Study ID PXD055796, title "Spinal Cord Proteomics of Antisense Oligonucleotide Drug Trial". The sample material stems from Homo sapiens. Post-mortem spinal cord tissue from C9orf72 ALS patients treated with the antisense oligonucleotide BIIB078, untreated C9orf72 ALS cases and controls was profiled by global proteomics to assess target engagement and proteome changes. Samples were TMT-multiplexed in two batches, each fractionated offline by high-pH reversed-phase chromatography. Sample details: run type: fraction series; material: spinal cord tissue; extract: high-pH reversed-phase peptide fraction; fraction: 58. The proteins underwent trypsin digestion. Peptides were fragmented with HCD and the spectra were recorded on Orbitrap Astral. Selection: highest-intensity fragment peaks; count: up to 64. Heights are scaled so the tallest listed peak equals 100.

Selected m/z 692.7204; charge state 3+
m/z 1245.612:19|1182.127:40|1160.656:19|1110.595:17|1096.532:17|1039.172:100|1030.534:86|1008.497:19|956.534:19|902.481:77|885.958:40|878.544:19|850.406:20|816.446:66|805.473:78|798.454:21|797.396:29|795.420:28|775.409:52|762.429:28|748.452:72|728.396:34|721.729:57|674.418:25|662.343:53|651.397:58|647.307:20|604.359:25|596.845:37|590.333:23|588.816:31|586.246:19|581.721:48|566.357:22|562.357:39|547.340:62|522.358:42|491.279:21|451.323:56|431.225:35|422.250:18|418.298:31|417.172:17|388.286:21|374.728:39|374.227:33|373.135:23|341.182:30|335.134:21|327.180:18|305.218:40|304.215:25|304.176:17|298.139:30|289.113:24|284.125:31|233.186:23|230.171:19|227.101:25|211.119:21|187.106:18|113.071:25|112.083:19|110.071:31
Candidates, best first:
- [TMTpro]-LEGPDVDLQGPEAK[TMTpro], confident, 99%
Modifications: a TMTpro tag on the N-terminus and a TMTpro tag on K14 | Chemical formula: C79[13C]14H152N18[15N]4O30 | Matched intensity: 31% | Bond coverage: 10 of 13 | Neutral mass: 2075.139 Da
Ions assigned:
m/z 1245.612:19 <none>|1182.127:40 <none>|1160.656:19 <none>|1110.595:17 <none>|1096.532:17 <none>|1039.172:100 <none>|1030.534:86 <b7>|1008.497:19 <none>|956.534:19 <none>|902.481:77 <none>|885.958:40 <none>|878.544:19 <none>|850.406:20 <none>|816.446:66 <b5>|805.473:78 <y5>|798.454:21 <none>|797.396:29 <none>|795.420:28 <none>|775.409:52 <none>|762.429:28 <none>|748.452:72 <y4>|728.396:34 <none>|721.729:57 <none>|674.418:25 <none>|662.343:53 <none>|651.397:58 <y3>|647.307:20 <none>|604.359:25 <b3>|596.845:37 <none>|590.333:23 <none>|588.816:31 <none>|586.246:19 <none>|581.721:48 <none>|566.357:22 <none>|562.357:39 <none>|547.340:62 <b2>|522.358:42 <y2>|491.279:21 <none>|451.323:56 <y1>|431.225:35 <none>|422.250:18 <none>|418.298:31 <b1>|417.172:17 <none>|388.286:21 <none>|374.728:39 <y4++>|374.227:33 <none>|373.135:23 <none>|341.182:30 <none>|335.134:21 <none>|327.180:18 <none>|305.218:40 <none>|304.215:25 <none>|304.176:17 <none>|298.139:30 <internal PEA>|289.113:24 <none>|284.125:31 <internal EGP>|233.186:23 <none>|230.171:19 <none>|227.101:25 <none>|211.119:21 <none>|187.106:18 <none>|113.071:25 <none>|112.083:19 <none>|110.071:31 <none>